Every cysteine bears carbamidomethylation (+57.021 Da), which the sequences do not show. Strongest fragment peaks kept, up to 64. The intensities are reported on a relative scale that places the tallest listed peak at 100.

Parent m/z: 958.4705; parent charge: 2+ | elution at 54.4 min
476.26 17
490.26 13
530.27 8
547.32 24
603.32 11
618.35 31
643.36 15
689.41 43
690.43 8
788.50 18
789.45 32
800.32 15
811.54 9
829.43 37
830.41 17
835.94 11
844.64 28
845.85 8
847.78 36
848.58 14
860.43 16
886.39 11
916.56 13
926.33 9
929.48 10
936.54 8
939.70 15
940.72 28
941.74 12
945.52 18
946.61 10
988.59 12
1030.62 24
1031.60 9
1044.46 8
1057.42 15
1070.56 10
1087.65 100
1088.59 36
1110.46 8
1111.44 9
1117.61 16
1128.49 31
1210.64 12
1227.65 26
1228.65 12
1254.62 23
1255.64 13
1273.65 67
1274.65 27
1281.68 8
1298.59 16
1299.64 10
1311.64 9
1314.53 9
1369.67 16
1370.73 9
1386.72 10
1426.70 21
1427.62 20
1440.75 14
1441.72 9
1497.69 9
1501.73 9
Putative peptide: VEWDLWGNQVAAATEAR - almost certain, 99%
Molecular formula: C85H126N24O27; Theoretical neutral mass: 1914.9224 Da; Precursor error: +2.1 ppm; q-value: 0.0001; Residues the ladder does not order: V1-E2, T14-R17
Fragment ions:
1087.65	y11+
1273.65	y12+
689.41	y7+
829.43	b6+
1088.59	y11+ iso1
618.35	y6+
1128.49	b9+
844.64	y15++
1274.65	y12+ iso1
1227.65	b10+
1030.62	y10+
547.32	y5+
788.50	y8+
476.26	y4+
830.41	b6+ iso1
1298.59	b11+
1369.67	b12+
643.36	b5+
1440.75	b13+
916.56	y9+
1228.65	b10+ iso1
1210.64	b10-NH3+
886.39	b7+
1386.72	y13+
1299.64	b11+ iso1
1070.56	y11-NH3+
1370.73	b12+ iso1
1031.60	y10+ iso1
1501.73	y14+
1111.44	b9-NH3+
1441.72	b13+ iso1
1281.68	b11-NH3+
1110.46	b9-H2O+
690.43	y7+ iso1

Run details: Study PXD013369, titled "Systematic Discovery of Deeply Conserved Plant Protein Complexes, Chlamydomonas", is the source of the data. This sample is of Chlamydomonas reinhardtii origin. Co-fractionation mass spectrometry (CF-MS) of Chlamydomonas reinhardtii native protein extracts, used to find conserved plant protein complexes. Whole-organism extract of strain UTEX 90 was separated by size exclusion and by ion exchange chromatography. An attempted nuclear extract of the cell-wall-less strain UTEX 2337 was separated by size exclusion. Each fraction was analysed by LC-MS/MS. Recorded for this sample: run type: fraction series; material: whole cells; fraction: 50. The proteins underwent trypsin digestion. The experiment used CID for fragmentation. Low-resolution MS/MS; allow 0.5 m/z on fragment masses.